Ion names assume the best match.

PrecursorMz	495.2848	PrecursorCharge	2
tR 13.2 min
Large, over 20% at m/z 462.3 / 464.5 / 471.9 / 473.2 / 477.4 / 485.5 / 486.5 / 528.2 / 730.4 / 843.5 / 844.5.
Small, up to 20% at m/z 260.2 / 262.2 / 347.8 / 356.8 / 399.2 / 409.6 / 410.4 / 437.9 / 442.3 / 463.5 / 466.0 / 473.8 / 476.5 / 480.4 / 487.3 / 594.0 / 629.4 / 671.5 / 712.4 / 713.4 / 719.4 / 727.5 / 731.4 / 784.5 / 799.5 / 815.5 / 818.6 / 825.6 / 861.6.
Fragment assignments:
m/z 260.2: y(2)
m/z 462.3: y(4)
m/z 399.2: b(3)
m/z 528.2: b(4)
m/z 629.4: b(5)
m/z 730.4: b(6)
m/z 843.5: b(7)
m/z 712.4: b(6)-H2O
m/z 825.6: b(7)-H2O
m/z 815.5: y(7)-H2O or a(7)
m/z 486.5: precursor-H2O 2+
m/z 731.4: b(6) isotope
m/z 844.5: b(7) isotope
Proposed sequence: RLEETTLK [99%]
Elemental formula: C42H76N12O15 | Backbone bonds with an ion: 5 of 7 | Taxon: Bacillus subtilis | Measured neutral mass: 988.555 Da | Residues the ladder does not order: R1-E3

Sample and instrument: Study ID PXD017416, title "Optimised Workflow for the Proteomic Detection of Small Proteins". Source species: Bacillus subtilis subsp. subtilis str. 168. Conditions of this sample: strain: 168 trp+; material: cells (intracellular proteins); extract: Lys-C digest; method: LTQ Orbitrap Elite, CID. How were the ions fragmented? By CID. Fragment masses are of low resolution, good to about 0.5 m/z.